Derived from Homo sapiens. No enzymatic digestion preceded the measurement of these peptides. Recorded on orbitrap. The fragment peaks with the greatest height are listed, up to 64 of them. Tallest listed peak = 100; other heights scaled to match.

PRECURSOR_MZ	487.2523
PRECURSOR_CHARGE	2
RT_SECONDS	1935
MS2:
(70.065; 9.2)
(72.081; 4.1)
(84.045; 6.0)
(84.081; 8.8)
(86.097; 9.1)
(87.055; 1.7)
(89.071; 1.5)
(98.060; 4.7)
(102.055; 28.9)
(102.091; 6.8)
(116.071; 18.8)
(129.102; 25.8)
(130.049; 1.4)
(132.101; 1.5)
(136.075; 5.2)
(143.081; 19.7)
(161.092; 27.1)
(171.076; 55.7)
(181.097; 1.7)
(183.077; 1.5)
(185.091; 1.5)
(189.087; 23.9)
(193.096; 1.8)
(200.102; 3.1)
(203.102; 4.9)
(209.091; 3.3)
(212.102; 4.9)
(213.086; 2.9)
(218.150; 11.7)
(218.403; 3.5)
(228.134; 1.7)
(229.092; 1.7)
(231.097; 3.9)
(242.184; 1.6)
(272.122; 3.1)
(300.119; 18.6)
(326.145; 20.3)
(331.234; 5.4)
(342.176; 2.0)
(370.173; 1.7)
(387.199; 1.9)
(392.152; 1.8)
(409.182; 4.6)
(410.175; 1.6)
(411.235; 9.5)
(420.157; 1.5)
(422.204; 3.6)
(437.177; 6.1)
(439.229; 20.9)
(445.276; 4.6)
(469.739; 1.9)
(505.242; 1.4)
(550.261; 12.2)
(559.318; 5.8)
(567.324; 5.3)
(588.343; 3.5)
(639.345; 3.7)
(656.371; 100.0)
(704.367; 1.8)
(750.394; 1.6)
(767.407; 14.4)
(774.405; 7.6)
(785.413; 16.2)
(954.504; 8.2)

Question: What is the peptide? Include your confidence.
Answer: STEPNNLKA
P(correct): 0.99
Not ruled out: none

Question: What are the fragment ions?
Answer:
  70.065 P immonium
  84.045 E-H2O immonium
  84.081 K-NH3 immonium
  86.097 L/I immonium
  87.055 N immonium
  102.055 E immonium
  161.092 a2
  171.076 b2-H2O
  189.087 b2
  203.102 int(TE-CO)
  212.102 int(PN)
  213.086 int(TE-H2O)
  218.150 y2
  228.134 int(NL)
  229.092 int(NN)
  231.097 int(TE)
  242.184 int(LK)
  300.119 b3-H2O
  326.145 int(PNN)
  331.234 y3
  342.176 int(NNL)
  439.229 int(PNNL)
  445.276 y4
  559.318 y5
  567.324 int(PNNLK)
  639.345 y6-NH3
  656.371 y6
  767.407 y7-H2O
  785.413 y7

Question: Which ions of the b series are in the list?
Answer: b2.

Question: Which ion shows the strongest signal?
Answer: For m/z 656.371, the assignment is y6: the last 6 residues (PNNLKA), charge 1+.

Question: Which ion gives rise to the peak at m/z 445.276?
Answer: It is y4 at m/z 445.276: the last 4 residues (NLKA), charge 1+.